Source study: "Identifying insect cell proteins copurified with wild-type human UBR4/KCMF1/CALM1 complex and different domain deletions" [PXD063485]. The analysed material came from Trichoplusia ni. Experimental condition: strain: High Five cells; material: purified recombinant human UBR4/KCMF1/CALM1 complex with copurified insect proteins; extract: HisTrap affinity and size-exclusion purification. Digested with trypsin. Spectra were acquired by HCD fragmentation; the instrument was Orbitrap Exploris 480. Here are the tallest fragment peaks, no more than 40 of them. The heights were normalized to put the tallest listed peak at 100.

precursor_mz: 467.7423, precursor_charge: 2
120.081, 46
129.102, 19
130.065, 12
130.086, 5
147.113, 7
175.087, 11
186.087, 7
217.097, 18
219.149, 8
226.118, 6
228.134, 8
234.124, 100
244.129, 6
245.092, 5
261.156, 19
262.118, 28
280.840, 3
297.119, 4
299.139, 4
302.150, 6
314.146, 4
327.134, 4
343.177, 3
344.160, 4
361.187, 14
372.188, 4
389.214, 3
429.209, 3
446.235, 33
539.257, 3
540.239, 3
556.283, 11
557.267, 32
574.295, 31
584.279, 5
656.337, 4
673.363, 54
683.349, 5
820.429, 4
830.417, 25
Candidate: NFVQGQNK (very strong)
PTMs: none; Calculated mass: 933.4668 Da; Share of listed intensity explained: 77%; Source protein: ubiquitinyl hydrolase 1 (LOC113501340, A0A7E5WC24); Organism: Trichoplusia ni; Observed mass: 933.470 Da
Identified fragments:
120.08  F immonium
129.10  y(1)-18
130.09  y(1)-17
147.11  y(1)
186.09  int(QG)
228.13  int(VQ)
234.12  a(2)
244.13  y(2)-17
245.09  b(2)-17
261.16  y(2)
262.12  b(2)
314.15  int(QGQ)
343.18  b(3)-18
344.16  b(3)-17
361.19  b(3)
372.19  y(3)-17
389.21  y(3)
429.21  y(4)-17
446.24  y(4)
557.27  y(5)-17
574.30  y(5)
656.34  y(6)-17
673.36  y(6)
820.43  y(7)